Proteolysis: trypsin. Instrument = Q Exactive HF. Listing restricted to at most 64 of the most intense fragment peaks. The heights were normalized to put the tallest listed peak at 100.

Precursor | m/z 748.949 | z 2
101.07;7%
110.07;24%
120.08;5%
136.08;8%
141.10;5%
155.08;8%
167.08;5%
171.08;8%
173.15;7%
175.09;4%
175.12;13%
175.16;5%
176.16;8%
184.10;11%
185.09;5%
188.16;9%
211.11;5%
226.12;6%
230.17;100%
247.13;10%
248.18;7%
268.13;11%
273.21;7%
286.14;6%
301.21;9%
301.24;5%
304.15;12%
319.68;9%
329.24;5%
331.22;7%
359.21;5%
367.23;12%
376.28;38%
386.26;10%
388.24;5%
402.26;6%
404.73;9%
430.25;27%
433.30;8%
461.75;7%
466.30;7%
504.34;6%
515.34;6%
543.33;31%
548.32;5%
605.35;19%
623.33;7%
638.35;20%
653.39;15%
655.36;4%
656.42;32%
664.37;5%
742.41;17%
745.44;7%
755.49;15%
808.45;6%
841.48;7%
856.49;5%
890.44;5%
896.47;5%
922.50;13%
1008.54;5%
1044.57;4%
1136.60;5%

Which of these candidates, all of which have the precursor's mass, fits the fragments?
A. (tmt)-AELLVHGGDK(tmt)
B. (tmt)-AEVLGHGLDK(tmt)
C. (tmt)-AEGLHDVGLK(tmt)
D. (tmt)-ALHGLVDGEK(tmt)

Option: A; peptide: (tmt)-AELLVHGGDK(tmt). In terms of matched b and y ions, the counts are 10 for A, 3 for B, 4 for C and 2 for D.

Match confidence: 99%
Peak assignments: immonium H = 110.07, intact tag = 230.17, a1+ = 273.21, b1+ = 301.21, y1+ = 376.28, a2+ = 402.26, b2+ = 430.25, a3+ = 515.34, b3+ = 543.33, y3+ = 548.32, y4+ = 605.35, b4+ = 656.42, y5+ = 742.41, b5+ = 755.49, y6+ = 841.48